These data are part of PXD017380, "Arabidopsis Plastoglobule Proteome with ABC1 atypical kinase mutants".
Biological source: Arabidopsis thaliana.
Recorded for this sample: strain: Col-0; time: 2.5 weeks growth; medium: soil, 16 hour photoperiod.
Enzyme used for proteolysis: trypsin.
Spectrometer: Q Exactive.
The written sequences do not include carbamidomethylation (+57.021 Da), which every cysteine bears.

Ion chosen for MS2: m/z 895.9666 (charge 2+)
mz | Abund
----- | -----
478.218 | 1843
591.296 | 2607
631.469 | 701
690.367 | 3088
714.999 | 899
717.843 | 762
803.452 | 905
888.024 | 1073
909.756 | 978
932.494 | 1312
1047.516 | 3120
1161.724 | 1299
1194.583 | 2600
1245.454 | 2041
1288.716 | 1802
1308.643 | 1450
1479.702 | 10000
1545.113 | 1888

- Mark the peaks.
  478.218 [y4] | 591.296 [y5 +L] | 690.367 [y6 +V] | 803.452 [y7 +I] | 932.494 [y8 +E] | 1047.516 [y9 +D] | 1194.583 [y10 +F] | 1308.643 [y11 +N] | 1479.702 [y13 +GN]

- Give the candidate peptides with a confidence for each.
  VIVGNNFDEIVLDESK
Estimated probability: 0.99
Runners-up: nothing close

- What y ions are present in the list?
  y4, y5, y6, y7, y8, y9, y10, y11 and y13.

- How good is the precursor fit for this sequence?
  m/z calculated: 895.9622. Resulting error: +4.9 ppm.

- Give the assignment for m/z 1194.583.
  The peak at m/z 1194.583 is the ion y10, which here means the last 10 residues (FDEIVLDESK), charge 1+.